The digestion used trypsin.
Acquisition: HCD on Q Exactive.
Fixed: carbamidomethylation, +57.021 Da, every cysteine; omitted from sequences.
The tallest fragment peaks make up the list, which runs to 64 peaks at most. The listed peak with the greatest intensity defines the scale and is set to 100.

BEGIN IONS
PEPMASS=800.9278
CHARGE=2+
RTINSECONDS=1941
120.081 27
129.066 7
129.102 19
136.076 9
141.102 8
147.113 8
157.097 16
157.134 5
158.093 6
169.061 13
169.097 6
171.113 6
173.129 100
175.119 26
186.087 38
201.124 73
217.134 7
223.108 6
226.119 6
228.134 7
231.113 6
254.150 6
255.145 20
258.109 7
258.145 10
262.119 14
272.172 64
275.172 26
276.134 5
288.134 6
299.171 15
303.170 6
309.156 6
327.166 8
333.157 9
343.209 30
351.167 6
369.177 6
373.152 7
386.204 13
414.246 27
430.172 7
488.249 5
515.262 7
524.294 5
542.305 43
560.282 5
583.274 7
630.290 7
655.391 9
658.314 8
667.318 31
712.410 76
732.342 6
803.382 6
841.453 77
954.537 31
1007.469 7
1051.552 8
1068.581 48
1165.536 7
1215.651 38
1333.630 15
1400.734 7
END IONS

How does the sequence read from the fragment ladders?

The 2+ precursor ion, m/z 800.9278, has neutral mass 1599.841 Da.

The y series goes from the C-terminus, and its starting value is water plus a proton (19.018):
y1 175.119: +156.101 = R
y2 272.172: +97.053 = P
y3 343.209: +71.037 = A
y4 414.246: +71.037 = A
y5 542.305: +128.059 = Q
y6 655.391: +113.086 = L/I
y7 712.410: +57.019 = G
y8 841.453: +129.043 = E
y9 954.537: +113.084 = L/I
y10 1068.581: +114.044 = N
y11 1215.651: +147.070 = F
y13 1400.734: +185.083 = a gap that could be A + N, or G + Q
Whole peptide (MH+) minus the last y ion: 200.11 = a gap that could be L/I + S, or T + V

The b-ion series, read from the N-terminus, with a start of 1.007 (one proton):
b2 201.124: +200.117 = a gap that could be L/I + S, or T + V
b3 258.145: +57.021 = G
b4 386.204: +128.059 = Q

Result: <200.117>GQFNLEGLQAAPR, incomplete where a mass is shown. Any L could be I.

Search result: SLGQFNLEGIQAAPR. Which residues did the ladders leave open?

Gap 200.117 -> SL (200.116)
Peptide mass: 1599.837 Da (calculated).

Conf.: very strong
Interpreted peaks: [(120.081, "immonium F"), (141.102, "AP-CO internal"), (158.093, "y1-NH3"), (169.097, "AP internal"), (171.113, "LG internal"), (173.129, "a2"), (175.119, "y1"), (186.087, "GQ internal"), (201.124, "b2"), (228.134, "NL internal"), (255.145, "y2-NH3"), (258.145, "b3"), (262.119, "FN internal"), (272.172, "y2"), (276.134, "QF internal"), (299.171, "LGQ internal"), (333.157, "GQF internal"), (343.209, "y3"), (369.177, "b4-NH3"), (386.204, "b4"), (414.246, "y4"), (515.262, "b5-H2O"), (542.305, "y5"), (630.290, "b6-NH3"), (655.391, "y6"), (712.410, "y7"), (841.453, "y8"), (954.537, "y9"), (1051.552, "y10-NH3"), (1068.581, "y10"), (1215.651, "y11"), (1400.734, "y13")]